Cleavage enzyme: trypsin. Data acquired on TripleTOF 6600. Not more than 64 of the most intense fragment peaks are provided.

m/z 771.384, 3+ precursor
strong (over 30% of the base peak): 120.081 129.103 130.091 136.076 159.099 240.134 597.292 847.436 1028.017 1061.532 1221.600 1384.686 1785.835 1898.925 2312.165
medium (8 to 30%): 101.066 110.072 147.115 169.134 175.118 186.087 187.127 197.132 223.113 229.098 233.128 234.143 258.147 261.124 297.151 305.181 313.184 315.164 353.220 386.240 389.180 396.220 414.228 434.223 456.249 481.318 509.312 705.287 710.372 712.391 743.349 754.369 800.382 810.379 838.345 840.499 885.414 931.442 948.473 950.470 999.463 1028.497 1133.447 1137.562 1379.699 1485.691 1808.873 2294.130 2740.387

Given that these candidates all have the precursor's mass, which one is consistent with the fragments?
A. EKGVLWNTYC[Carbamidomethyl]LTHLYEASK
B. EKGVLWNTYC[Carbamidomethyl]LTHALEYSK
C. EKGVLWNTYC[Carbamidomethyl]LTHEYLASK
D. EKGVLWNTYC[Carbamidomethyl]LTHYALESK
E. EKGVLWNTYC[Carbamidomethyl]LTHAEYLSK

Select A (EKGVLWNTYC[Carbamidomethyl]LTHLYEASK).

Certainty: 99%
Fragment matches: 147.115 y(1)+ +K | 234.143 y(2)+ +S | 305.181 y(3)+ +A | 434.223 y(4)+ +E | 597.292 y(5)+ +Y | 710.372 y(6)+ +L | 847.436 y(7)+ +H | 948.473 y(8)+ +T | 1221.600 y(10)+ +C[Carbamidomethyl]L | 1485.691 y(12)+ +TY | 743.349 y(12)++ | 800.382 y(13)++ +N | 1785.835 y(14)+ +W | 1898.925 y(15)+ +L | 1028.017 y(17)++ +GV | 258.147 b(2)+ +EK | 315.164 b(3)+ +G | 414.228 b(4)+ +V | 129.103 y(1)-H2O+ | 931.442 y(8)-NH3+ | 240.134 b(2)-H2O+ | 297.151 b(3)-H2O+ | 396.220 b(4)-H2O+ | 509.312 b(5)-H2O+ | 386.240 a(4)+ | 110.072 imm. H | 136.076 imm. Y